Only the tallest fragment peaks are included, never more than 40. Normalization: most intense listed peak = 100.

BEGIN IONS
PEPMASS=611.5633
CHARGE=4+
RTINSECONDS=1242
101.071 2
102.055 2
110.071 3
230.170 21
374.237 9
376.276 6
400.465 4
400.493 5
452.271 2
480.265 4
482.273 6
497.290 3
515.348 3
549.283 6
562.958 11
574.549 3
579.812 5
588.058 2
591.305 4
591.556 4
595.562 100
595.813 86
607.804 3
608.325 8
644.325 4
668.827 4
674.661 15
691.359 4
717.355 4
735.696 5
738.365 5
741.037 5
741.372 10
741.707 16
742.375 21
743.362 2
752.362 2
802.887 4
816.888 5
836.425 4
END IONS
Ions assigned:
| m/z | ion |
|---|---|
| 376.276 | y1 +K(+229.16) |
| 374.237 | y4^2+ +SQR |
| 482.273 | y6^2+ +SE |
| 668.827 | y9^2+ +DEE |
| 480.265 | b2 +(+229.16)-SY |
| 608.325 | b3 +Q |
| 515.348 | y2-NH3 |
| 738.365 | y10-NH3^2+ |
| 836.425 | y12-NH3^2+ |
| 691.359 | b4-CH4SO |
| 452.271 | a2 |
| 595.562 | prec-CH4SO^4+ |
| 101.071 | Q immonium |
| 102.055 | E immonium |
| 230.170 | whole tag |
| 595.813 | prec-CH4SO^4+ M+1 |
Assignment: (+229.16)-SYQM(+15.99)PVRDEESESQRK(+229.16) (confidence 0.90)
Modifications: a TMT 6/10/11-plex tag on the N-terminus, oxidation on M4 and a TMT 6/10/11-plex tag on K16
Precursor error: +1.1 ppm
Matched intensity: 65%
Backbone bonds with an ion: 6 of 15
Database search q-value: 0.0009
Protein: Protein phosphatase 1 regulatory subunit (Ppp1r12c, A0A0G2K4R1)
Location: 533-548
Taxon: Rattus norvegicus

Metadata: Taxon: Rattus norvegicus. Proteolysis: trypsin. Run on Q Exactive, fragmented with HCD.